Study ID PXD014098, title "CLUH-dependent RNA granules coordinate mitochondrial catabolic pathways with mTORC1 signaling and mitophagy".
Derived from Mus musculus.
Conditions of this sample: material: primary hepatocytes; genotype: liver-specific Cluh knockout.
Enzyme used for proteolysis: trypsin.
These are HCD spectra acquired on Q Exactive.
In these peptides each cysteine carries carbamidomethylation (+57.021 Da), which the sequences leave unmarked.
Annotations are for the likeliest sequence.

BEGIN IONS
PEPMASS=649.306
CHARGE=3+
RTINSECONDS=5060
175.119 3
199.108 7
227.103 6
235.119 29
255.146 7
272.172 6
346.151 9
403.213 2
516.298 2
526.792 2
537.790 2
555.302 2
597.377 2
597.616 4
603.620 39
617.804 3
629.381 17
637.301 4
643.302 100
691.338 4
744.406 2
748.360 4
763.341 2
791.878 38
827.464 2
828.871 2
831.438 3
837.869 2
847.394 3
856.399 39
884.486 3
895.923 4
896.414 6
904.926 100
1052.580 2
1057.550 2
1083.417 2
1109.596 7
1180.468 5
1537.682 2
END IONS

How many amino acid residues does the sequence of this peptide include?
Number of residues: 16.

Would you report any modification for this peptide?
Modifications to report: none.

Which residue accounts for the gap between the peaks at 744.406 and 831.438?
The spacing comes out at 87.032. That corresponds to serine (S), residue mass 87.032.

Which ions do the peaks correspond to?
mz,ion
175.119,y_1
272.172,y_2
403.213,y_3
516.298,y_4
629.381,y_5
744.406,y_6
831.438,y_7
537.790,y_9^2
617.804,y_10^2
691.338,y_11^2
748.360,y_12^2
791.878,y_13^2
856.399,y_14^2
904.926,y_15^2
603.620,y_15^3
235.119,b_2
837.869,b_14^2
255.146,y_2-NH3
1057.550,y_9-NH3
847.394,y_14-H2O^2
895.923,y_15-H2O^2
896.414,y_15-NH3^2
346.151,b_3-H2O
763.341,b_13-H2O^2
828.871,b_14-H2O^2
643.302,parent-H2O^3
199.108,int. PE-CO
227.103,int. PE

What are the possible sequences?
1. HPESNFCSRSDLLMPR | 0.99